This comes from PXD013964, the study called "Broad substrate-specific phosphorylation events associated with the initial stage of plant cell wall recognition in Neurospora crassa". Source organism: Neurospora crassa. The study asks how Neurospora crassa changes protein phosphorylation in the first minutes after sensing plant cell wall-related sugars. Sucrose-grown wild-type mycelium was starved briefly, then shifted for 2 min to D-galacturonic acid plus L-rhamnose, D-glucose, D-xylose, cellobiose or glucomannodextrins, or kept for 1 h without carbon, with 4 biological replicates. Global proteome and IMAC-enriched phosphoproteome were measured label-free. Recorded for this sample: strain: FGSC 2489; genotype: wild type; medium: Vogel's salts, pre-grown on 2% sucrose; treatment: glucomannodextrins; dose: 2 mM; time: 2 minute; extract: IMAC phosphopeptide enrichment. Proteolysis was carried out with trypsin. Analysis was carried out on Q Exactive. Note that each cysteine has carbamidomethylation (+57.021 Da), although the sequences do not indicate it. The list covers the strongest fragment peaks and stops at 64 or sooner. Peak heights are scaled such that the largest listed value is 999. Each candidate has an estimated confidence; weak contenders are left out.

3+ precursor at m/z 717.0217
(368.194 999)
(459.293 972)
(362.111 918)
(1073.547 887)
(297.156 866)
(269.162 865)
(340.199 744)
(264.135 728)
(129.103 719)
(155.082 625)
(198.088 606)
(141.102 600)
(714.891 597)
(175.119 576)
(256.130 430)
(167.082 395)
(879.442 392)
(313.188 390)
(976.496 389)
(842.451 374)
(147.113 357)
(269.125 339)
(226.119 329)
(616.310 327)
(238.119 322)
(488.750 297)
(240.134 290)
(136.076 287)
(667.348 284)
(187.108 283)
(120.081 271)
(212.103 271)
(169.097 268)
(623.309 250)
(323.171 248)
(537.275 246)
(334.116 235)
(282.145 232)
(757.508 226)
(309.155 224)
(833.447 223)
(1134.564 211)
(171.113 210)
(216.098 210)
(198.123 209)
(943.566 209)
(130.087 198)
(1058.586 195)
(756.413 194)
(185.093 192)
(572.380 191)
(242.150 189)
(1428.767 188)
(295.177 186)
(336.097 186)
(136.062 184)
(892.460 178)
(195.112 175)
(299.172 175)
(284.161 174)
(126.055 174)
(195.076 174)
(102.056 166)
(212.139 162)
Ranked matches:
  AGS[+79.9663]VAPGTPTTADADGKLPSKK | weak, 60%
  AGSVAPGT[+79.9663]PTTADADGKLPSKK | very weak, 25%
These differ only in where the modification sits.
Protein's organism: Neurospora crassa
Fragment annotation (top candidate):
* 368.19 = b5-98
* 459.29 = y4
* 297.16 = b4-98
* 129.10 = y1-18
* 198.09 = b3-98
* 714.89 = y14^2
* 256.13 = internal-PGT
* 313.19 = internal-PSK
* 842.45 = y17^2
* 147.11 = y1
* 226.12 = internal-APG
* 238.12 = internal-PGT-18
* 623.31 = b8-98
* 833.45 = y17-18^2
* 943.57 = y9
* 130.09 = y1-17
* 1058.59 = y10
* 756.41 = y15-18^2
* 572.38 = y5
* 1428.77 = y14
* 295.18 = internal-PSK-18